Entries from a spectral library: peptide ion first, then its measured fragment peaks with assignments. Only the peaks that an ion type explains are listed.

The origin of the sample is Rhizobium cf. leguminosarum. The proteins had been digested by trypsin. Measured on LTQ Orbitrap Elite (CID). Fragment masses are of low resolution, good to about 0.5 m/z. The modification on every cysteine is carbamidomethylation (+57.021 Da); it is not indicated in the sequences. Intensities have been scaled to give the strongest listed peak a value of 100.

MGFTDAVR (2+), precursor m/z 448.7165
```text
174.9 6 <y1>
188.8 27 <b2>
274.0 9 <y2>
307.9 12 <a3>
336.0 35 <b3>
345.1 21 <y3>
354.5 17 <y6(2+)>
437.0 14 <b4>
439.6 100 <parent-H2O(2+)>
460.1 37 <y4>
461.1 6 <y4 isotope>
543.2 9 <y5-H2O>
552.0 9 <b5>
561.2 92 <y5>
562.1 18 <y5 isotope>
708.3 54 <y6>
709.2 21 <y6 isotope>
747.3 6 <y7-H2O>
748.2 9 <y7-NH3>
765.3 81 <y7>
766.3 28 <y7 isotope>
```
Estimated probability: 99%

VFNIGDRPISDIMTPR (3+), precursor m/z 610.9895
```text
219.0 6 <a2>
246.9 11 <b2>
361.0 19 <b3>
373.0 5 <y3>
446.1 15 <a4>
456.2 7 <b4-H2O>
474.2 17 <b4>
504.2 16 <y4>
505.0 6 <y4 isotope>
578.1 8 <y15(3+)>
593.3 13 <y10(2+)>
650.8 16 <y11(2+)>
664.2 14 <b12(2+)>
679.3 100 <y12(2+)>
735.8 20 <y13(2+)>
792.9 95 <y14(2+)>
819.4 10 <y7>
866.3 8 <y15(2+)>
```
Estimated probability: 99%

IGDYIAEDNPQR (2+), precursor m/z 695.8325
```text
400.0 22 <y3>
400.9 5 <y3 isotope>
421.0 17 <a4>
449.0 23 <b4>
450.0 7 <b4 isotope>
514.0 32 <y4>
515.1 7 <y4 isotope>
534.2 17 <a5>
562.2 28 <b5>
563.1 8 <b5 isotope>
605.2 7 <a6>
629.2 22 <y5>
630.1 7 <y5 isotope>
633.2 14 <b6>
634.2 6 <b6 isotope>
686.7 17 <parent-H2O(2+)>
758.2 41 <y6>
759.2 11 <y6 isotope>
762.2 7 <b7>
829.3 100 <y7>
830.2 40 <y7 isotope>
859.2 5 <b8-H2O>
877.3 14 <b8>
878.3 5 <b8 isotope>
942.3 26 <y8>
943.3 11 <y8 isotope>
974.2 6 <b9-NH3>
991.4 9 <b9>
1105.4 6 <y9>
```
Estimated probability: 99%

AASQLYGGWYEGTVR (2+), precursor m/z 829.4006
```text
432.1 13 <y4>
454.1 7 <b5-NH3>
471.1 13 <b5>
561.2 18 <y5>
562.1 5 <y5 isotope>
606.2 5 <a6>
616.3 13 <b6-H2O>
634.3 23 <b6>
650.7 5 <y11(2+)>
673.4 5 <b7-H2O>
674.3 6 <b7-NH3>
691.3 8 <b7>
706.3 7 <y6-H2O>
714.9 7 <y12(2+)>
724.3 29 <y6>
725.3 10 <y6 isotope>
731.4 5 <b8-NH3>
748.2 5 <b8>
758.3 31 <y13(2+)>
820.3 11 <parent-H2O(2+)>
910.4 16 <y7>
911.4 5 <y7 isotope>
916.3 6 <b9-H2O>
934.4 18 <b9>
935.5 10 <b9 isotope>
967.5 31 <y8>
968.5 12 <y8 isotope>
1006.4 7 <y9-H2O>
1024.5 100 <y9>
1025.4 48 <y9 isotope>
1097.4 9 <b10>
1187.5 75 <y10>
1188.5 49 <y10 isotope>
1226.5 16 <b11>
1227.5 11 <b11 isotope>
1300.6 17 <y11>
1301.6 13 <y11 isotope>
1384.6 5 <b13>
```
Estimated probability: 99%